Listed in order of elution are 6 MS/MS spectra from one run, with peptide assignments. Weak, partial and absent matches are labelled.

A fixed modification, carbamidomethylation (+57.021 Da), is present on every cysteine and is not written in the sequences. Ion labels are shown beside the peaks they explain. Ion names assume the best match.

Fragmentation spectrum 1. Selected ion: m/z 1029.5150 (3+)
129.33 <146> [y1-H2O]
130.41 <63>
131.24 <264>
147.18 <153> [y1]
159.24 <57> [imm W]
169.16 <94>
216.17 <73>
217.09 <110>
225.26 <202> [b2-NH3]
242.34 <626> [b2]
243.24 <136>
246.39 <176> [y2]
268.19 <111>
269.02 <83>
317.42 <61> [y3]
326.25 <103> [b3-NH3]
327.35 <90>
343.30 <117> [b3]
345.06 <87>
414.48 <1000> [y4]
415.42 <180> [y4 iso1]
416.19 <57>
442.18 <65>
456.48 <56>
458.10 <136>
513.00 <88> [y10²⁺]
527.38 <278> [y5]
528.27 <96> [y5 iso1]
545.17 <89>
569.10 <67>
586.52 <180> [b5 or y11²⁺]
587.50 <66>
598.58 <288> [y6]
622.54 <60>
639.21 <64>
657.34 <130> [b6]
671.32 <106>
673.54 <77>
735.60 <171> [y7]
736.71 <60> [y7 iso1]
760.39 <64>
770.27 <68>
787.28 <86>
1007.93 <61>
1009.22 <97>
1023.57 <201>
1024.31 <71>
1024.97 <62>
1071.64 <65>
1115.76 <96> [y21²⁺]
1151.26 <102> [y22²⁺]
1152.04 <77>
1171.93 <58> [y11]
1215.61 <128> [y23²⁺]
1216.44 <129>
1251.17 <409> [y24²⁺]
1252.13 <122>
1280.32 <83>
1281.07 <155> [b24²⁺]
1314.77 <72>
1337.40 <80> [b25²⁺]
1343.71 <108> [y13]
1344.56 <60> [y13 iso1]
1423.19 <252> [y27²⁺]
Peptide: LQTDQAEASKPTWGTQ[Deamidated]GDFSTTHALPAVK
Posterior probability: 80%
Also possible: LQTDQAEASKPTWGTQGDFSTTHALPAVK selected as M+1, 10%
Deamidation and a 13C precursor both add about 1 Da.

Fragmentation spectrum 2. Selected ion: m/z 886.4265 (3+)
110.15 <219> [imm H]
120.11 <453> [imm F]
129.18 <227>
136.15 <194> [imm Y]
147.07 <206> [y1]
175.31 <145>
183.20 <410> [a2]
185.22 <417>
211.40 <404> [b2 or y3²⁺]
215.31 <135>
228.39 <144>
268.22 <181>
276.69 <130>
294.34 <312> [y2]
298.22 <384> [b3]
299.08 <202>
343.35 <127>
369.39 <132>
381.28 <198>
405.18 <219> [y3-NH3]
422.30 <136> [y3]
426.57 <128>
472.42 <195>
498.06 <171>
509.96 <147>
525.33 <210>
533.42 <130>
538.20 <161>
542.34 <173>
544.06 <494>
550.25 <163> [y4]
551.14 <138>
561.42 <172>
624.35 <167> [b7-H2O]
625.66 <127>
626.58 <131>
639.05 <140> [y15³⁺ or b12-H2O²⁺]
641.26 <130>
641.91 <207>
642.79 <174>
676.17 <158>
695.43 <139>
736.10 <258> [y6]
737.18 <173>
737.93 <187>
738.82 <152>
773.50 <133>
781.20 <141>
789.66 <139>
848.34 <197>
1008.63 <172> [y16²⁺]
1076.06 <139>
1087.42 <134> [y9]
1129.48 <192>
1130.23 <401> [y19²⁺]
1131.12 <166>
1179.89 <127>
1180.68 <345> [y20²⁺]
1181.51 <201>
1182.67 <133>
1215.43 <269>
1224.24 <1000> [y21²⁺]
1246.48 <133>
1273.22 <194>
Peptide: LPSTGEGTQFYLFEHVDN[Deamidated]AQQFK
Posterior probability: 70%
Also possible: LPSTGEGTQFYLFEHVDNAQ[Deamidated]QFK, 20%
Localization is not certain.

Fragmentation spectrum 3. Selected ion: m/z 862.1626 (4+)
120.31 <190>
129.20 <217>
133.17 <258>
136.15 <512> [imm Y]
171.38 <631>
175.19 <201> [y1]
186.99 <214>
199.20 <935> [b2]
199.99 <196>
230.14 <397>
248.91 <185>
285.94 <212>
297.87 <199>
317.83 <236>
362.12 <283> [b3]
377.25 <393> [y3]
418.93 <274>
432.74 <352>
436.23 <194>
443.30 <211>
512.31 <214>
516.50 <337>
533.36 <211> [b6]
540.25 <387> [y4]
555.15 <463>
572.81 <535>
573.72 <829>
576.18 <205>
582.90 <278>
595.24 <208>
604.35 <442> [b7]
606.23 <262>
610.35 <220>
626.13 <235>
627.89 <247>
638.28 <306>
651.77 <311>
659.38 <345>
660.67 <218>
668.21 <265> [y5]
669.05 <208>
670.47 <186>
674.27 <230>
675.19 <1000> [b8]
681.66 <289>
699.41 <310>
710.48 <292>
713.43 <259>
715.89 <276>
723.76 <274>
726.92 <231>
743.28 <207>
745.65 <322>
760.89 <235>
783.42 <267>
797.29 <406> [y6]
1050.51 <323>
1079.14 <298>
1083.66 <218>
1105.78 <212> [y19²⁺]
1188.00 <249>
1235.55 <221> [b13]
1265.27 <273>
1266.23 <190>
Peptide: VVYGGGAAEISCALAVSQEADKCPTLEQYAMR selected as M+1
Posterior probability: 80%
Also possible: none in contention

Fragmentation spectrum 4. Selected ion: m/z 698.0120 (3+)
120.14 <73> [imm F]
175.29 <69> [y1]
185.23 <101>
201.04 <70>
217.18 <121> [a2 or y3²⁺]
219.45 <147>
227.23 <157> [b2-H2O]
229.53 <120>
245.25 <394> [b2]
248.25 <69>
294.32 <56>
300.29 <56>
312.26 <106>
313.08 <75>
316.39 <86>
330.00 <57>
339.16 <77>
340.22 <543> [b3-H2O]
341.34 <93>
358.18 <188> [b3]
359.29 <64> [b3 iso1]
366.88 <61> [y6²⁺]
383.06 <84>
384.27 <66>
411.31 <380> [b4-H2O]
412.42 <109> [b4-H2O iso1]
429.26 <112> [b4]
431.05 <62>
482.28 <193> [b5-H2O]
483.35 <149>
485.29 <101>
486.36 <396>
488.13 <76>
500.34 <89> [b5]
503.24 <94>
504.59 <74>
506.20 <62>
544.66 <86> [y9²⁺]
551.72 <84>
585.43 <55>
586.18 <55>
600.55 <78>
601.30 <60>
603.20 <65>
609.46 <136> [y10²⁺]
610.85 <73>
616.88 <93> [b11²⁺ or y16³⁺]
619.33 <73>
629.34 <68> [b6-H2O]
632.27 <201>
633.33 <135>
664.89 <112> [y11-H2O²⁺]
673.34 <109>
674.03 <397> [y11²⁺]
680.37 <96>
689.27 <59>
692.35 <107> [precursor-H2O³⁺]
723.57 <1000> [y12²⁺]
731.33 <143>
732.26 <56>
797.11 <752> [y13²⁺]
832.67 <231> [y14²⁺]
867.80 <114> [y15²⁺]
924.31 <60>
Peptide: EDLAAFVEELDKVEAQ[Deamidated]ER
Posterior probability: 65%
Also possible: none in contention

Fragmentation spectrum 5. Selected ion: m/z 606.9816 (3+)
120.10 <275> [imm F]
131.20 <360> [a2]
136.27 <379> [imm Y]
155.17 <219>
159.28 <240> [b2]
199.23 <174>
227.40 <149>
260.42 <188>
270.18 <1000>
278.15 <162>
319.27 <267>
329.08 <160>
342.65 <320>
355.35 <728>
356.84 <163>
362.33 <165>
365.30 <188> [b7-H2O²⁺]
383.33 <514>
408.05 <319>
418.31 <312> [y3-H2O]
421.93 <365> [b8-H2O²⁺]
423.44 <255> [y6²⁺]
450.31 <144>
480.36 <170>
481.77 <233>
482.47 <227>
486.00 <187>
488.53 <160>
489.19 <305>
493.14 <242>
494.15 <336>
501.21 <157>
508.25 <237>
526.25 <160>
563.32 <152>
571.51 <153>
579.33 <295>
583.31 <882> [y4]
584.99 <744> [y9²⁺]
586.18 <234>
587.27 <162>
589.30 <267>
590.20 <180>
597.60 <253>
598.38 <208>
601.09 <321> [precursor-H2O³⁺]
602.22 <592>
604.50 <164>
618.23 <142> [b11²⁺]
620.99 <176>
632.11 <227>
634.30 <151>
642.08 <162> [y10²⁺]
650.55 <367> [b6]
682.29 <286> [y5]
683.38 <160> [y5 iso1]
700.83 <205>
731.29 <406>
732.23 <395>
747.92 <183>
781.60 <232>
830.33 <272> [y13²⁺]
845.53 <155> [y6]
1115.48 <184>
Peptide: SATIYNPIIYVFM[Oxidation]NR selected as M+1
Posterior probability: 99%
Also possible: none in contention
Backbone bonds with an ion: 6 of 14
Residues the ladder does not order: S1-A2, T3-Y5, P7-I9, F12-R15

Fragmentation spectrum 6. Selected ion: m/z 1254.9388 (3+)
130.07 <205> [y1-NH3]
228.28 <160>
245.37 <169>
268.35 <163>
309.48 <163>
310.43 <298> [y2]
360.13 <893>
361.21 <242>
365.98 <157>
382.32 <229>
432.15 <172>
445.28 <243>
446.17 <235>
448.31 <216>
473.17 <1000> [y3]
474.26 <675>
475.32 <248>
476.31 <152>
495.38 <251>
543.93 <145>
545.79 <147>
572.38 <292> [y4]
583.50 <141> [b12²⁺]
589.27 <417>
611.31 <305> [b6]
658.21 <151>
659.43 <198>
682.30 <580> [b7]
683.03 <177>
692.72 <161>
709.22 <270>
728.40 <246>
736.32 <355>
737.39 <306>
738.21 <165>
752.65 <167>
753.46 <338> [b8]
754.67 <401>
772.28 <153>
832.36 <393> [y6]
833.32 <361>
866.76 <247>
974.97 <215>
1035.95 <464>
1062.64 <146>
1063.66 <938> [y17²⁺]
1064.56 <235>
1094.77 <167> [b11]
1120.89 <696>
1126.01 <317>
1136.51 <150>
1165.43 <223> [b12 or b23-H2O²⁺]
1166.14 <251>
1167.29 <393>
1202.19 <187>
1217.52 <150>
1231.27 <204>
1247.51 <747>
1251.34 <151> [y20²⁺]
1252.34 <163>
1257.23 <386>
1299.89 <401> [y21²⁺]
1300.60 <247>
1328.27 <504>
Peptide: HLDSSAAAIIDAPM[Oxidation]DIPGLN[Deamidated]LSQQEYYPYVYYK
Posterior probability: 35%
Also possible: HLDSSAAAIIDAPM[Oxidation]DIPGLNLSQQEYYPYVYYK selected as M+1, 20%; HLDSSAAAIIDAPM[Oxidation]DIPGLNLSQ[Deamidated]QEYYPYVYYK, 15%; HLDSSAAAIIDAPM[Oxidation]DIPGLNLSQQ[Deamidated]EYYPYVYYK, 15%

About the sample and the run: The origin of the sample is Mus musculus. The study profiles the retinal proteome of three inherited retinal degeneration mouse models (rd10, RhoP23H/WT and Rpe65 knockout) against age- and sex-matched wild-type mice to find shared disease pathways and drug targets in retinitis pigmentosa. Cohorts were raised at two institutions and measured in three facilities with data-dependent or data-independent acquisition. The runs here are P23H heterozygous retinas from one data-dependent acquisition cohort. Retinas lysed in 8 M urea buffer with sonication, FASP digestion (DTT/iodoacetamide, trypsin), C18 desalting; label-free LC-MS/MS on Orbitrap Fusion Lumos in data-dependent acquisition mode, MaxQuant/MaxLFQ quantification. Recorded for this sample: material: retina; genotype: RhoP23H/WT heterozygous; health: retinitis pigmentosa model (autosomal dominant). Digestion was done with trypsin. For these measurements the instrument was Orbitrap Fusion Lumos and fragmentation was done by HCD. Fragment masses are of low resolution, good to about 0.5 m/z.